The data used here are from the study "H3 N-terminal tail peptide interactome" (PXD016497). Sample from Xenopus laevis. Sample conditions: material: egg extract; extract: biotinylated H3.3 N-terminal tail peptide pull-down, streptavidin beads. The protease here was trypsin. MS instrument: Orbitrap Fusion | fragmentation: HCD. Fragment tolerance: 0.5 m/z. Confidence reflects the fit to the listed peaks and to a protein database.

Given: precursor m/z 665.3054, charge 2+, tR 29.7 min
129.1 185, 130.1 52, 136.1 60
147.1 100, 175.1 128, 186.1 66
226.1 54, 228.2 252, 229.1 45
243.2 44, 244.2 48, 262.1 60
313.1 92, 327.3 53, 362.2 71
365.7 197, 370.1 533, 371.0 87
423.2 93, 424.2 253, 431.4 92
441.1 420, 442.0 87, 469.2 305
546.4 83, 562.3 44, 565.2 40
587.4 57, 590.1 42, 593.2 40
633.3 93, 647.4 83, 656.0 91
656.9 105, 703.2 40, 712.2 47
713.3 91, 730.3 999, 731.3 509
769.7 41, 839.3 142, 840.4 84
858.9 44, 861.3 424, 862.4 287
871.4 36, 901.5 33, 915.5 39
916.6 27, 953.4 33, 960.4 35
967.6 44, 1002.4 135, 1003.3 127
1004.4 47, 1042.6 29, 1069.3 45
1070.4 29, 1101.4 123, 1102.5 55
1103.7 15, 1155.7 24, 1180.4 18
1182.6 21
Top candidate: [Gln->pyro-Glu]-QSNGVMPSHFSR
Confidence: confident
Elemental formula: C56H84N18O18S
Theoretical neutral mass: 1328.5932 Da
Precursor mass error: +2.3 ppm
Bond coverage: 8 of 11
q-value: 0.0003
Source protein: Small ribosomal subunit protein eS19 (XELAEV_18003966mg, A0AA97PYN5)
Residues: 128-139
Protein's organism: Xenopus laevis
Measured neutral mass: 1328.596 Da
Labelled peaks: y6 730.3, b4 370.1, y6 isotope 731.3, y7 861.3, a5 441.1, b5 469.2, y7 isotope 862.4, y6^2+ 365.7, y1 175.1, y5 633.3, b3 313.1, y7^2+ 431.4, y6-NH3 713.3, b4 isotope 371.0, y4 546.4, y2 262.1, y2-H2O 244.2, y6-H2O 712.2, y8 960.4